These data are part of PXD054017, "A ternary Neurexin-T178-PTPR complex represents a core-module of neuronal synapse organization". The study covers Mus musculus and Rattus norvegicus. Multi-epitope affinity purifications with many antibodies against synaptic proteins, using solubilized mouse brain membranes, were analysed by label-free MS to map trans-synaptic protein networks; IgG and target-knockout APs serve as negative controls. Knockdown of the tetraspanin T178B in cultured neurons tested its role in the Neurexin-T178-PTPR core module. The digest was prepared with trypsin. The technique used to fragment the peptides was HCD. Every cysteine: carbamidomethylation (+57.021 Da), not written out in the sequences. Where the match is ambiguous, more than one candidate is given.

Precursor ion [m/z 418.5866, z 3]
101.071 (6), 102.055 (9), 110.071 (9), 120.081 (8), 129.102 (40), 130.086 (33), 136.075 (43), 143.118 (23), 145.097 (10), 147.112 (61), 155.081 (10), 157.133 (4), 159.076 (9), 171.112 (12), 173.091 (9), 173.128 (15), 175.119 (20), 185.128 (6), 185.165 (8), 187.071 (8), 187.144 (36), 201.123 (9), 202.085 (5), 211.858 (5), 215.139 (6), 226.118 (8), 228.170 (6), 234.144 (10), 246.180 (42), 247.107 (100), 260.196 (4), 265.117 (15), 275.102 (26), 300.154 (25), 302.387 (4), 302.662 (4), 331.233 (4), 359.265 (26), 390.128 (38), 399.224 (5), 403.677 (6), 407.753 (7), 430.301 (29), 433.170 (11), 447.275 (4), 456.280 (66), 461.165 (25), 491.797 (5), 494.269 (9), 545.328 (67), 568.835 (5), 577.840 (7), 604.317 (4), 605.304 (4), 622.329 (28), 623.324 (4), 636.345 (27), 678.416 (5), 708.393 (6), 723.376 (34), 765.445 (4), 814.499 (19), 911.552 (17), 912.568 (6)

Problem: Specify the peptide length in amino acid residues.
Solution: A total of 12 residues.

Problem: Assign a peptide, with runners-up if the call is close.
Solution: VATAPPKEILSK
How sure: near certain

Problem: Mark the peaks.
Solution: 102.055 E immonium; 129.102 y1-H2O; 130.086 y1-NH3; 143.118 a2; 147.112 y1; 171.112 b2; 234.144 y2; 407.753 y7(2+); 447.275 y8-H2O(2+); 456.280 y8(2+); 491.797 y9(2+); 568.835 y11-H2O(2+); 577.840 y11(2+); 678.416 internal PPKEIL; 814.499 y7; 911.552 y8; 912.568 y8 13C